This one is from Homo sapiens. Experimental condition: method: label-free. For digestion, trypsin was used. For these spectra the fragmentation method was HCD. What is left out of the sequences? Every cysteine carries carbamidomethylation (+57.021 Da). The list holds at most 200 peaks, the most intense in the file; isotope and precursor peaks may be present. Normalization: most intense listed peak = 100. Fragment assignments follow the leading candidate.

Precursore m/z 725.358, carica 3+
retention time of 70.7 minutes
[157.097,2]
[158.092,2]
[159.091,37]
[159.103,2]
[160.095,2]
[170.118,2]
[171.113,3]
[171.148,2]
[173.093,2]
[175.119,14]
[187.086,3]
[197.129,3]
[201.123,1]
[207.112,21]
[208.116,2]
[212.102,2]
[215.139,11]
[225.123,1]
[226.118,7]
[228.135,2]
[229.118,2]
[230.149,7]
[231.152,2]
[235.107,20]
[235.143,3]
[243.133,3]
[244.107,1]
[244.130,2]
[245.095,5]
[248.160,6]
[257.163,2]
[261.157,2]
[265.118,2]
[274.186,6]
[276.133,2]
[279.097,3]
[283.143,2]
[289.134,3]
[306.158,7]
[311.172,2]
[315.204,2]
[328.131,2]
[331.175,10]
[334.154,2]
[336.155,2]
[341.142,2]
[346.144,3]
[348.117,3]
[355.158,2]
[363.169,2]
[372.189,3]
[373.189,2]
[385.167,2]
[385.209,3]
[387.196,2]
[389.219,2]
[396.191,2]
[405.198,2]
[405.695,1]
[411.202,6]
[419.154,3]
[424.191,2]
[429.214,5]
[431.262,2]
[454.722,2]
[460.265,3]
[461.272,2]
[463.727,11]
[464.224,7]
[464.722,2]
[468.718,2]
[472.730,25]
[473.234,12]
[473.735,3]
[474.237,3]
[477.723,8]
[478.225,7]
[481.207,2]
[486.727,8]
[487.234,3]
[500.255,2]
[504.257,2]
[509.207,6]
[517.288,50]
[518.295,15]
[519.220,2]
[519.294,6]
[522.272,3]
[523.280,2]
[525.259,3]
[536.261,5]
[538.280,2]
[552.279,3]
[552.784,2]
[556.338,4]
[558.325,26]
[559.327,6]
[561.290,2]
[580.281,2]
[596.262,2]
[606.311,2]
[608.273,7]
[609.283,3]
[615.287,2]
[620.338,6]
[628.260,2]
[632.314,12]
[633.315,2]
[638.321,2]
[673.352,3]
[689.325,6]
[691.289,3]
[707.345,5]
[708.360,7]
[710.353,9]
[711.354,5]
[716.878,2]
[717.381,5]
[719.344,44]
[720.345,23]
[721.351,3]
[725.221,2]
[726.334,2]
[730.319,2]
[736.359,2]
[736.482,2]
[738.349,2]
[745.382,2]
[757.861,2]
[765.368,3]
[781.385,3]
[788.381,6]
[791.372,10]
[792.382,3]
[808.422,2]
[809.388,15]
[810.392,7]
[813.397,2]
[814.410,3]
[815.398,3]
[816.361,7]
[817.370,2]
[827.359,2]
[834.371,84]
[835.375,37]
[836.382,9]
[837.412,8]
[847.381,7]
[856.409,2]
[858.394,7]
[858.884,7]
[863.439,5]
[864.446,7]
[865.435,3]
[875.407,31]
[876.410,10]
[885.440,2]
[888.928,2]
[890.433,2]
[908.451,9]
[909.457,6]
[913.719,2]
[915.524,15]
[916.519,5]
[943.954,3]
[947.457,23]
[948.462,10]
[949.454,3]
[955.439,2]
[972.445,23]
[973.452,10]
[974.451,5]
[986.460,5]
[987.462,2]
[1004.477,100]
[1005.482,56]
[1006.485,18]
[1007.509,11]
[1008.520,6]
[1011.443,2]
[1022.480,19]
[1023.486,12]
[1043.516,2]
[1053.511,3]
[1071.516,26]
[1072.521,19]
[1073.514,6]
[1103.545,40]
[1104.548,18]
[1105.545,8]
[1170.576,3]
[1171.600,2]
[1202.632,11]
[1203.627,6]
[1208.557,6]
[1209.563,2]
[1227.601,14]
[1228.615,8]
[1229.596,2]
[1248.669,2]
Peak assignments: y1 175.12, y2 274.19, y3 460.27, y4 517.29, y5 632.31, y6 719.34, y7 834.37, y8 947.46, y9 1004.48, y10 1103.55, y10++ 552.28, b2 235.11, b3 336.16, b7 809.39, b7++ 405.20, b8 972.45, b8++ 486.73, b9 1071.52, b9++ 536.26, b10 1170.58, b11 1227.60, y1-NH3 158.09, y2-NH3 257.16, y4-NH3 500.26, y5-NH3 615.29, y7-H2O 816.36, y9-H2O 986.46, b7-CH4SO 745.38, b7-H2O 791.37, b7-H2O++ 396.19, b8-CH4SO 908.45, b8-H2O++ 477.72, b9-H2O 1053.51, a2 207.11, a7 781.39, a9 1043.52, internal VG 157.10, internal GI 171.11, internal AT 173.09, internal ID-CO 201.12, internal ID 229.12, internal TK 230.15, internal GW 244.11, internal PM(ox) 245.10, internal TY 265.12, internal PM(ox)T-H2O 328.13, internal PM(ox)T 346.14, internal KPM(ox) 373.19, internal VGID 385.21, internal TKPM(ox) 474.24, internal PM(ox)TY 509.21, internal PM(ox)TYV 608.27, internal PM(ox)TYVV 707.35, W immonium 159.09, W immonium 13C 160.10, a2 13C 208.12, internal TK 13C 231.15, b7++ 13C 405.70, b8-H2O++ 13C 478.23, y4 13C 518.30, y4 13C2 519.29, y10++ 13C 552.78, y5 13C 633.32, y6 13C 720.35, y6 13C2 721.35, b7-H2O 13C 792.38, b7 13C 810.39, y7-H2O 13C 817.37, y7 13C 835.38, y7 13C2 836.38, b8-CH4SO 13C 909.46, y8 13C 948.46, b8 13C 973.45, b8 13C2 974.45, y9-H2O 13C 987.46, y9 13C 1005.48, y9 13C2 1006.49, b9 13C 1072.52, y10 13C 1104.55, y10 13C2 1105.55
Suggested sequence: YATKPM(ox)TYVVGIDSDGWVR [almost certain, 99%]
Mods: oxidation on M6
Formula: C98H148N24O30S
Calculated mass: 2173.0514 Da
Explained intensity: 63%
Cleavages seen: 14 of 18
Taxon: Homo sapiens